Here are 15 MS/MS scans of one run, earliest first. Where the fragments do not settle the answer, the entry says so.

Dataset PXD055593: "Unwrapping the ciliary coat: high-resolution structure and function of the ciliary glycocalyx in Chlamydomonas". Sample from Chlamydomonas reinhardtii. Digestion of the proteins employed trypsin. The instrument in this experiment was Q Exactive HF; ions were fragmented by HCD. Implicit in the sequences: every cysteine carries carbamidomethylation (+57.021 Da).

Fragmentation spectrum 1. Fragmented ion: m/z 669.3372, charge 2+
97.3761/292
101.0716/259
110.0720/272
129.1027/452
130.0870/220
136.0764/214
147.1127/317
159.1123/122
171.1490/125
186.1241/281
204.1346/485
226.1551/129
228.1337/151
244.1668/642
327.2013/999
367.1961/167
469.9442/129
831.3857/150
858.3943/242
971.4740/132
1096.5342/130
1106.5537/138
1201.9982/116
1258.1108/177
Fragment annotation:
101.0716  imm(Q)
129.1027  y1-18
130.0870  y1-17
136.0764  imm(Y)
147.1127  y1
186.1241  y2-18
204.1346  y2
228.1337  b2
367.1961  y3
858.3943  b7
971.4740  b8
Matches:
- VQTERDELYGK	high
Explained intensity: 46%
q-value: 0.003
Order not fixed by the main ion series: V1-Q2, T3-E7

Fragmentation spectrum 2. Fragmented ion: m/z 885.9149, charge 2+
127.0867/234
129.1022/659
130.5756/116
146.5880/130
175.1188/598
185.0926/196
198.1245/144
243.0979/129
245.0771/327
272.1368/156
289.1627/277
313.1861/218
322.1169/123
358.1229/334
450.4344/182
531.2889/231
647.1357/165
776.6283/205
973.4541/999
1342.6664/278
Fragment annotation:
175.1188  y1
185.0926  internal-PS
243.0979  b2
245.0771  internal-ED
272.1368  y2-17
289.1627  y2
313.1861  internal-PSK
358.1229  b3
531.2889  y4
973.4541  y8
1342.6664  y12
Matches:
- (+42.01)-AEDAGPSKPSEELENR	high
Explained intensity: 66%
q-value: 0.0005
Order not fixed by the main ion series: A1-E2, G5-K8, P9-E12, L13-E14

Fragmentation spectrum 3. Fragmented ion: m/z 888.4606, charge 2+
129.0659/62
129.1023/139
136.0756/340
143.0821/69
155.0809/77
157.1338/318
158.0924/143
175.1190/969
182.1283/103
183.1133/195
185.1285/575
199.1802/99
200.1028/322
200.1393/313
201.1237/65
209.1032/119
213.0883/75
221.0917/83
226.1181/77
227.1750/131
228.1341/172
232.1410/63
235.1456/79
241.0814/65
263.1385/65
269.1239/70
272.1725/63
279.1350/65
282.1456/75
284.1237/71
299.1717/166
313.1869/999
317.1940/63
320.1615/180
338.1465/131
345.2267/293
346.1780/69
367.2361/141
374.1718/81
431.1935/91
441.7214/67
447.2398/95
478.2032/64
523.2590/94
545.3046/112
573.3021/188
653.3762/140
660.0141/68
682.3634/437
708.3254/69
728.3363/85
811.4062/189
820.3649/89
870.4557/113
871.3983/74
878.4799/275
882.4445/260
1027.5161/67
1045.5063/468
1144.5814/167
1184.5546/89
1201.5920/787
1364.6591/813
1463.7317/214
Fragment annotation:
136.0756  imm(Y)
157.1338  a2
158.0924  y1-17
175.1190  y1
185.1285  b2
200.1028  internal-AQ
200.1393  internal-QV-28
209.1032  internal-HA
221.0917  internal-YG
228.1341  internal-QV
235.1456  internal-VY-28
263.1385  internal-VY
299.1717  internal-AQV
313.1869  b3
320.1615  internal-VYG
338.1465  internal-AEH
345.2267  y3
441.7214  y8^2
523.2590  y9^2
545.3046  y5
682.3634  y6
811.4062  y7
882.4445  y8
1045.5063  y9
1144.5814  y10
1201.5920  y11
1364.6591  y12
1463.7317  y13
Matches:
- LAQVYGVYAEHAEAVR	very high
Explained intensity: 72%
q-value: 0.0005
Order not fixed by the main ion series: L1-A2, A12-E13, A14-V15

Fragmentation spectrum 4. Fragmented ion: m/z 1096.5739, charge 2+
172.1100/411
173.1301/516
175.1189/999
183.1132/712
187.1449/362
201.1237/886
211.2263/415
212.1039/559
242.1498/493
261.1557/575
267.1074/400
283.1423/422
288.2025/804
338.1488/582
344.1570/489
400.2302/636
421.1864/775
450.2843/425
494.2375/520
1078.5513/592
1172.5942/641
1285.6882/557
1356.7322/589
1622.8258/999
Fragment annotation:
175.1189  y1
242.1498  b2
283.1423  internal-QPG
338.1488  internal-HEA
400.2302  y4
1172.5942  y12
1285.6882  y13
1356.7322  y14
1622.8258  y16
Matches:
- QLQTVHEAITASLSGQQPGAR	high
Explained intensity: 41%
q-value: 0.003
Order not fixed by the main ion series: Q1-L2, Q3-V5, H6-E7, T10-Q17, P18-A20

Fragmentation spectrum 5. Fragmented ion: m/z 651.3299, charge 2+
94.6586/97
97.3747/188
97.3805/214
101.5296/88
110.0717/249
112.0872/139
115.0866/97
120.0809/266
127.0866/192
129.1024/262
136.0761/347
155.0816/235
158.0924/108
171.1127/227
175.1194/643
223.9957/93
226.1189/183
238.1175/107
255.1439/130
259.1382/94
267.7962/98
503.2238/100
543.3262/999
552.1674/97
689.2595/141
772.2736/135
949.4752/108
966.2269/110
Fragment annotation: nothing assigned
Matches: unknown

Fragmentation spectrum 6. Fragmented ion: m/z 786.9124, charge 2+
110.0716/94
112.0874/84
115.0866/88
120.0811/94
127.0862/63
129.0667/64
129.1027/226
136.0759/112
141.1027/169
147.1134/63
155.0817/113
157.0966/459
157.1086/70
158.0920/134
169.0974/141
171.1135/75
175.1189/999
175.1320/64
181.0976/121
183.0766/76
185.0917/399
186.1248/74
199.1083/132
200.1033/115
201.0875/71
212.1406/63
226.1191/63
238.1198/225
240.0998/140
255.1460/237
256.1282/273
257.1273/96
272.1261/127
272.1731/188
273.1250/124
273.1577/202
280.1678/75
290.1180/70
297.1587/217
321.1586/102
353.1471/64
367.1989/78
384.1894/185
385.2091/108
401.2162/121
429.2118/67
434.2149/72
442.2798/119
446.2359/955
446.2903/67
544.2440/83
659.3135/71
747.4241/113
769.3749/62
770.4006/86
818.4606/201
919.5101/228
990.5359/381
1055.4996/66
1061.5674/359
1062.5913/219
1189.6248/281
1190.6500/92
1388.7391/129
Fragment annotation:
112.0874  imm(R-17)
120.0811  imm(F)
129.0667  internal-AG
141.1027  internal-PA-28
157.0966  a2
157.1086  y1-18
158.0920  y1-17
169.0974  internal-PA
171.1135  internal-GL
175.1189  y1
185.0917  b2
200.1033  internal-AQ
238.1198  b3-18
255.1460  y2-17
256.1282  b3
257.1273  internal-QQ
272.1731  y2
297.1587  internal-PAQ
384.1894  b4
401.2162  y8-17^2
442.2798  y4
747.4241  y7
818.4606  y8
919.5101  y9
990.5359  y10
1061.5674  y11
1189.6248  y12
1388.7391  y14
Matches:
- SPAQQAATASFAGLPR	very high
Explained intensity: 59%
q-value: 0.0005
Order not fixed by the main ion series: S1-P2, S10-A12, G13-L14

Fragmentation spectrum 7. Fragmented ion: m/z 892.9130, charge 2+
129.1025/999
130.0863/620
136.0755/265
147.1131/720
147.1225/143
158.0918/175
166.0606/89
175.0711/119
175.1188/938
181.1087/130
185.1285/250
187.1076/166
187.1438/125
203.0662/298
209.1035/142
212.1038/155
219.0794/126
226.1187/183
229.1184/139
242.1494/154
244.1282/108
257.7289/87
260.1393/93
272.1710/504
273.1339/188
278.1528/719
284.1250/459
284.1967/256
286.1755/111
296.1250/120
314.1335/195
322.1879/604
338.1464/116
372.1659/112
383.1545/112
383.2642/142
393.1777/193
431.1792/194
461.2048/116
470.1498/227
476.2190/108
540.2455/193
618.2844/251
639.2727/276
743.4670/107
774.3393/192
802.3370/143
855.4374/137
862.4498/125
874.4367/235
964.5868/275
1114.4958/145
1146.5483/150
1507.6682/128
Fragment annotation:
129.1025  y1-18
130.0863  y1-17
136.0755  imm(Y)
147.1131  y1
175.0711  a2
203.0662  b2
278.1528  y2
284.1250  b3-18
338.1464  internal-EAH
372.1659  internal-AHY
393.1777  y3
431.1792  b4
540.2455  y4
639.2727  b6
774.3393  a7
802.3370  b7
1146.5483  y9
1507.6682  b13
Matches:
- DSVEAHYQTTIFDMK	very high
Explained intensity: 45%
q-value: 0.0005
Order not fixed by the main ion series: D1-S2, V3-E4, A5-H6, Q8-I11

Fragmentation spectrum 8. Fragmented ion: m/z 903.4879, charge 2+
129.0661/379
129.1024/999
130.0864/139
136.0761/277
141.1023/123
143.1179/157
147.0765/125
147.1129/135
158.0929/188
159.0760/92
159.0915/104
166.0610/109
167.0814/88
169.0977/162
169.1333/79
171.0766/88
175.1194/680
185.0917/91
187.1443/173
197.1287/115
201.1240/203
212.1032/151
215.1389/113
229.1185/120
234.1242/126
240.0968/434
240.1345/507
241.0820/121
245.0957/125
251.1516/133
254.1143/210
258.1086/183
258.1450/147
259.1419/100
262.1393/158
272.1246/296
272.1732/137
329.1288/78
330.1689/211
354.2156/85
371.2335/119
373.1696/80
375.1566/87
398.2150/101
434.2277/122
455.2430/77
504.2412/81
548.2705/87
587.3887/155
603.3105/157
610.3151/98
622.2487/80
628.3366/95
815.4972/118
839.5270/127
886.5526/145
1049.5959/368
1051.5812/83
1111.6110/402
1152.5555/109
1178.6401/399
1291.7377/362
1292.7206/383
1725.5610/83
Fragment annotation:
136.0761  imm(Y)
158.0929  y1-17
175.1194  y1
240.0968  b2-18
241.0820  b2-17
258.1086  b2
259.1419  y2-17
587.3887  y5
610.3151  b5-18
628.3366  b5
815.4972  y7
886.5526  y8
1049.5959  y9
1178.6401  y10
1291.7377  y11
Matches:
- EQEKLEYAVEVLVTR	very high
Explained intensity: 31%
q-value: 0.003
Order not fixed by the main ion series: E1-Q2, E3-K4, V9-E10, V11-T14

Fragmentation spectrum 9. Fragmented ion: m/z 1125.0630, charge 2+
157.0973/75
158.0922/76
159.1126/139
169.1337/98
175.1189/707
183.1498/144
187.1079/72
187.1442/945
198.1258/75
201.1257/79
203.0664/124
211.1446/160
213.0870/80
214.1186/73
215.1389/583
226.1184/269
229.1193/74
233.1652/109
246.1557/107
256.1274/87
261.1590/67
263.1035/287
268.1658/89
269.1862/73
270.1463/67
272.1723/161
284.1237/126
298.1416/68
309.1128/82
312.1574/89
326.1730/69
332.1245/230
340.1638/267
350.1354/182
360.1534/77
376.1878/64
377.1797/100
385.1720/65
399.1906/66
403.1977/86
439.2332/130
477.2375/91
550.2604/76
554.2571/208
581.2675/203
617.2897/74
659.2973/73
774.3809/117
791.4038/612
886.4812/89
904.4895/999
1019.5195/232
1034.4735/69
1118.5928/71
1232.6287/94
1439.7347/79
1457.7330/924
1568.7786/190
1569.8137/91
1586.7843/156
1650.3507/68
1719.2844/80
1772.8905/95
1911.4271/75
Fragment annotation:
158.0922  y1-17
159.1126  internal-SV-28
175.1189  y1
183.1498  internal-LP-28
187.1079  internal-SV
187.1442  a2
198.1258  internal-PQ-28
201.1257  internal-VE-28
203.0664  internal-DS
211.1446  internal-LP
214.1186  internal-NV
215.1389  b2
226.1184  internal-PQ
229.1193  internal-VE
233.1652  internal-LF-28
261.1590  internal-LF
263.1035  internal-FD
268.1658  internal-PLG
326.1730  internal-VEP
332.1245  internal-FDS-18
340.1638  internal-PQN
350.1354  internal-FDS
360.1534  y3-17
376.1878  internal-LFD
377.1797  y3
439.2332  internal-PQNV
477.2375  b4
554.2571  internal-PQNVD
581.2675  y5
617.2897  internal-PLGFSD
791.4038  y7
886.4812  y8-18
904.4895  y8
1019.5195  y9
1118.5928  y10
1232.6287  y11
1439.7347  y13-18
1457.7330  y13
1568.7786  y14-18
1586.7843  y14
1772.8905  y16
Matches:
- TLFDSVEPQNVDLPLGFSDR	very high
Explained intensity: 82%
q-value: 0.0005
Order not fixed by the main ion series: T1-L2, F3-D4, S5-V6, P8-Q9, P14-L15, G16-F17, S18-D19

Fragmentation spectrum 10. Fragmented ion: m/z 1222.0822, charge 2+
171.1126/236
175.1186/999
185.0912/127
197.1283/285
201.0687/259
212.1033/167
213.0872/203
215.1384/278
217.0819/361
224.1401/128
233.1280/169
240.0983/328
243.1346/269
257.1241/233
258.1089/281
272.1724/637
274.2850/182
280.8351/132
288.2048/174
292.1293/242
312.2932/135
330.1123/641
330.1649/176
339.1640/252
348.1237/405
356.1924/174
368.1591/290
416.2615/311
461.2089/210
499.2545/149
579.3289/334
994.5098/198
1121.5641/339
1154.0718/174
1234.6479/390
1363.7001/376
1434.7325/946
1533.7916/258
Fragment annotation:
175.1186  y1
201.0687  b2-18
288.2048  y2
330.1123  b3-18
330.1649  internal-SEL
348.1237  b3
356.1924  internal-QQV
416.2615  y3
461.2089  b4
499.2545  internal-LEQQ
579.3289  y4
1121.5641  y9-64
1234.6479  y10-64
1363.7001  y11-64
1434.7325  y12-64
1533.7916  y13-64
Matches:
- MSELEQQVAELTM(+15.99)QTEYQLR	high
Explained intensity: 54%
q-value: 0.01
Order not fixed by the main ion series: M1-E3, E5-E16

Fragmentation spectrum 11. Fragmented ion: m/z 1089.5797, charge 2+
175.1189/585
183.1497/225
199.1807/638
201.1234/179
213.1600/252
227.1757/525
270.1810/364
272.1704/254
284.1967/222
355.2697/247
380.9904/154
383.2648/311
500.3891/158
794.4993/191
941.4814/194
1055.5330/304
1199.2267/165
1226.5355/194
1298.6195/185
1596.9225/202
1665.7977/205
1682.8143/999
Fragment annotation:
175.1189  y1
199.1807  a2
201.1234  internal-SI
213.1600  internal-LV
227.1757  b2
270.1810  internal-LVG
355.2697  a4
383.2648  b4
941.4814  y8
1055.5330  y9
1298.6195  y11
1665.7977  y15-17
1682.8143  y15
Matches:
- LLVGLPSSINENSAANYLFR	high
Explained intensity: 74%
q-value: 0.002
Order not fixed by the main ion series: V3-G4, P6-I9, N10-E11, S13-F19

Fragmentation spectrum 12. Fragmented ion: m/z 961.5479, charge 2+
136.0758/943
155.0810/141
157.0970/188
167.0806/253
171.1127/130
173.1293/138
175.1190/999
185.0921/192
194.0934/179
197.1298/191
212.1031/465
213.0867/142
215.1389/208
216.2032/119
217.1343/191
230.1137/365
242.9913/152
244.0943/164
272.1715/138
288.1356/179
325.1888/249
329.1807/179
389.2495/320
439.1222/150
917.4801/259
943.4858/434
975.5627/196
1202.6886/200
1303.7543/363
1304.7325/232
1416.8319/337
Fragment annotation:
136.0758  imm(Y)
175.1190  y1
197.1298  internal-PV
212.1031  b2-18
213.0867  b2-17
215.1389  internal-TL
230.1137  b2
325.1888  b3-18
329.1807  internal-LTN
975.5627  y8
1202.6886  y10
1416.8319  y12
Matches:
- QTLYLTNLSQLPVLYR	high
Explained intensity: 53%
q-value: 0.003
Order not fixed by the main ion series: Q1-T2, L3-Y4, L5-T6, N7-L8, S9-Y15

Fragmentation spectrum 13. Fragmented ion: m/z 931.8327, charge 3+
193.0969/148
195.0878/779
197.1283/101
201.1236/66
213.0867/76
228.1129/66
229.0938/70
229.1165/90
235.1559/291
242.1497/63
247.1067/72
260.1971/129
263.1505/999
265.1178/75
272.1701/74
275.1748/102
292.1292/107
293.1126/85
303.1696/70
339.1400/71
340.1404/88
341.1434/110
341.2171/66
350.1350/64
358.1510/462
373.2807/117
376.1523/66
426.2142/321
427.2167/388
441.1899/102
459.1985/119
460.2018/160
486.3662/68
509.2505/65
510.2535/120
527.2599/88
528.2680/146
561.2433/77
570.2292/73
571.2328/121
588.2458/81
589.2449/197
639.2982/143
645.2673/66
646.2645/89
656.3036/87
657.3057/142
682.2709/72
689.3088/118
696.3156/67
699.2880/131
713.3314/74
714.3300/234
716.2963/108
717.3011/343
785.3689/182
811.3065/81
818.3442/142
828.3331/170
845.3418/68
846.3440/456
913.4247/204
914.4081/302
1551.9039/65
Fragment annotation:
260.1971  y2
373.2807  y3
486.3662  y4
1551.9039  y15
Matches:
- ALAGYESALGGDHPDTLGAVNNLALLLK	low

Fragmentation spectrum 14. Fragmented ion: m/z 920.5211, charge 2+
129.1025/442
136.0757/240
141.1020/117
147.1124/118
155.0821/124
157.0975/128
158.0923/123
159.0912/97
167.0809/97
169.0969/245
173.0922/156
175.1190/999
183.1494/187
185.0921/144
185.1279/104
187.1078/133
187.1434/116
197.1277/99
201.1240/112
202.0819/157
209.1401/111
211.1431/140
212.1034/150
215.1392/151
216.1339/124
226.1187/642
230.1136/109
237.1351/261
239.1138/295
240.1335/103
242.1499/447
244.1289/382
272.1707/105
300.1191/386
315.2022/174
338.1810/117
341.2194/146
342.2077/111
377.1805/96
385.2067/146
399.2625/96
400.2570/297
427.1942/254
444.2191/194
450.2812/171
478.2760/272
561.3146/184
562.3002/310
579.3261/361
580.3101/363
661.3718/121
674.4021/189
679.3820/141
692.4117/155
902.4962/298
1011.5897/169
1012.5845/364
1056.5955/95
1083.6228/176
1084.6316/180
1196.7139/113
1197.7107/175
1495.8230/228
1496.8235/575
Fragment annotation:
158.0923  y1-17
175.1190  y1
240.1335  b3-18
272.1707  y2
Matches:
- ASVLEVIERCIRAAPR	very low
- TAALQALDAGVVELEALR	very low
The evidence is split between these peptides.

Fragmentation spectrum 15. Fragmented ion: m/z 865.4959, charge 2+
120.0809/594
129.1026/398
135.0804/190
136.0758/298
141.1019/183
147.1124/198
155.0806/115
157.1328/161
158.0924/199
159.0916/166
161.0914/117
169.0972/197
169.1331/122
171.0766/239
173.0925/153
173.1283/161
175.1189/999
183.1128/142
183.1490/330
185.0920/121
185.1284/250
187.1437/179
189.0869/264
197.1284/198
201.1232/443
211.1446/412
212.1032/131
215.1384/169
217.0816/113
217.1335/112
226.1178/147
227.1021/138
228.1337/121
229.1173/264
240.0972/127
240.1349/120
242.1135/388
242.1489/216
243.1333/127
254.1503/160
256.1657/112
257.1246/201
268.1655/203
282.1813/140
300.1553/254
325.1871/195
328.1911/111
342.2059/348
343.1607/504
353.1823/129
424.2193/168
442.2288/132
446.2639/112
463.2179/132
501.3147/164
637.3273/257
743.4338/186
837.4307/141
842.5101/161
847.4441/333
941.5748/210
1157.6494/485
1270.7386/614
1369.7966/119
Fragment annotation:
158.0924  y1-17
161.0914  a2
171.0766  b2-18
175.1189  y1
189.0869  b2
242.1135  b3-18
343.1607  b4-18
442.2288  b5-18
501.3147  y4
743.4338  y6
842.5101  y7
941.5748  y8
1157.6494  y10
1270.7386  y11
1369.7966  y12
Matches:
- TSATVISEVVIENLVR	very high
Explained intensity: 33%
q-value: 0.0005
Order not fixed by the main ion series: T1-S2, A3-T4, S7-E8, I11-E12, N13-V15